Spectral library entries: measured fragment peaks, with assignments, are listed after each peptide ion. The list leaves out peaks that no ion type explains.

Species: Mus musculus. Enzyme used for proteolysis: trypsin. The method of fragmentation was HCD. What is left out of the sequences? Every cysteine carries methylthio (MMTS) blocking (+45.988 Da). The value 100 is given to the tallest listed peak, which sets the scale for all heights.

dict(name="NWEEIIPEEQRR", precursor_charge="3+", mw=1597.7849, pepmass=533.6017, peaks=[(159.092, 13, "imm. W"), (175.119, 8, "y1"), (215.138, 2, "int EI-CO"), (243.134, 2, "int EI"), (259.092, 6, "int EE"), (273.135, 32, "a2"), (283.119, 2, "b2-H2O"), (284.104, 6, "b2-NH3"), (294.664, 2, "y4++"), (301.130, 10, "b2"), (372.177, 4, "int EEI"), (399.198, 4, "y6-NH3++"), (407.712, 19, "y6++"), (430.172, 4, "b3"), (464.254, 17, "y7++"), (520.796, 19, "y8++"), (527.926, 6, "prec-NH3+++"), (528.264, 6, "prec-NH3+++ iso1"), (576.311, 7, "y9-H2O++"), (585.317, 47, "y9++"), (588.327, 2, "y4"), (640.833, 17, "y10-H2O++"), (649.838, 100, "y10++"), (742.877, 5, "y11++"), (743.375, 6, "y11++ iso1"), (797.392, 9, "y6-NH3"), (814.417, 11, "y6")])
How sure: 99%

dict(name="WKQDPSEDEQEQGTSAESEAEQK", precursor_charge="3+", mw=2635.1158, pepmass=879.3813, peaks=[(147.113, 4, "y1"), (159.091, 36, "imm. W"), (189.087, 5, "int TS"), (201.087, 7, "int AE"), (240.098, 28, "int EQ-H2O"), (244.093, 6, "int QD"), (245.077, 10, "int ED"), (257.161, 5, "y2-H2O"), (258.109, 29, "int EQ"), (258.145, 9, "y2-NH3"), (275.171, 28, "y2"), (288.119, 7, "int SAE"), (298.155, 25, "b2-NH3"), (314.134, 6, "int PSE"), (315.182, 21, "b2"), (372.188, 9, "int KQD"), (373.135, 5, "int DEQ"), (386.204, 20, "y3-H2O"), (404.213, 9, "y3"), (428.178, 8, "int QDPS"), (429.161, 20, "int DPSE"), (443.239, 10, "b3"), (475.250, 43, "y4"), (502.181, 6, "int EDEQ"), (541.241, 6, "b4-NH3"), (558.269, 43, "b4"), (604.295, 10, "y5"), (623.784, 17, "y12-H2O++"), (686.787, 10, "b11++"), (691.323, 46, "y6"), (820.365, 40, "y7"), (871.393, 8, "b7"), (891.405, 54, "y8"), (978.437, 75, "y9"), (986.422, 18, "b8"), (1079.484, 41, "y10"), (1115.463, 25, "b9"), (1118.500, 27, "y11-H2O"), (1136.508, 100, "y11"), (1226.500, 6, "b10-NH3"), (1243.517, 20, "b10"), (1247.541, 33, "y12-NH3"), (1264.562, 17, "y12"), (1354.553, 6, "b11-H2O"), (1372.568, 18, "b11"), (1393.600, 10, "y13")])
How sure: 99%